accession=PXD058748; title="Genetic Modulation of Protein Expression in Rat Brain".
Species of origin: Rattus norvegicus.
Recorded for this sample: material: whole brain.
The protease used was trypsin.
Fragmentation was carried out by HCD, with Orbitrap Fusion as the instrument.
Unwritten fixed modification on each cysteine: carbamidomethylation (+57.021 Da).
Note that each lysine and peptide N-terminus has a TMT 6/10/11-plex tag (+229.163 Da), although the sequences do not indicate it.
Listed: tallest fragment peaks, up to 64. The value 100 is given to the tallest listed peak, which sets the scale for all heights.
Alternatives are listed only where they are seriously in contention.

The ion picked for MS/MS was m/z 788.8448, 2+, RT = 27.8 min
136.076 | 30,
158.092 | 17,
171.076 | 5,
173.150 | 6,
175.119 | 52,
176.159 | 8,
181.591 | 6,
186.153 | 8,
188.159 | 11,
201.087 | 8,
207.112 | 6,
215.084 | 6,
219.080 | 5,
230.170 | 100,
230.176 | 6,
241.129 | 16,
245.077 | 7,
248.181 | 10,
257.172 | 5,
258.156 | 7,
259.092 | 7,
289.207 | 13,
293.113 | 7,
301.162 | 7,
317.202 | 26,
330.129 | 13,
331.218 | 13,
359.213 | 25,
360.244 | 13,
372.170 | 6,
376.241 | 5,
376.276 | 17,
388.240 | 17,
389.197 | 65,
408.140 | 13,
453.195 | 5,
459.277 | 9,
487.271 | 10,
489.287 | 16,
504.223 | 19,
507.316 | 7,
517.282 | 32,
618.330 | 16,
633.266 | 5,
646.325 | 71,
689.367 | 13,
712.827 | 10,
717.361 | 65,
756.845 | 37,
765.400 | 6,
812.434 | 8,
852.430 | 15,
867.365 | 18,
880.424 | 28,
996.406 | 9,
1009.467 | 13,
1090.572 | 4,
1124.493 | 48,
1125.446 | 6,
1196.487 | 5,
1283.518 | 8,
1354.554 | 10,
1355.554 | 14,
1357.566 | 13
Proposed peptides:
1. SAEEAYEDMM[Oxidation]R | 55%
2. SAEEAYEDM[Oxidation]MR | 45%
The doubt is over which residue is modified.
Protein: Protein bassoon (Bsn, O88778) | Position in protein: 1178-1188 | Species: Rattus norvegicus | Precursor neutral mass: 1575.675 Da
Peak assignments for the first candidate: 136.076 [Y immonium], 158.092 [y1-NH3], 175.119 [y1], 201.087 [int. AE], 230.170 [whole tag], 245.077 [int. ED], 258.156 [y2-CH4SO], 259.092 [int. EE], 289.207 [a1], 293.113 [int. YE], 317.202 [b1], 330.129 [int. AEE], 360.244 [a2], 388.240 [b2], 389.197 [y3-CH4SO], 408.140 [int. YED], 453.195 [y3], 489.287 [a3], 504.223 [y4-CH4SO], 517.282 [b3], 618.330 [a4], 633.266 [y5-CH4SO], 646.325 [b4], 689.367 [a5], 717.361 [b5], 756.845 [p-CH4SO^2+], 852.430 [a6], 867.365 [y7-CH4SO], 880.424 [b6], 996.406 [y8-CH4SO], 1009.467 [b7], 1124.493 [b8], 1125.446 [y9-CH4SO], 1196.487 [y10-CH4SO]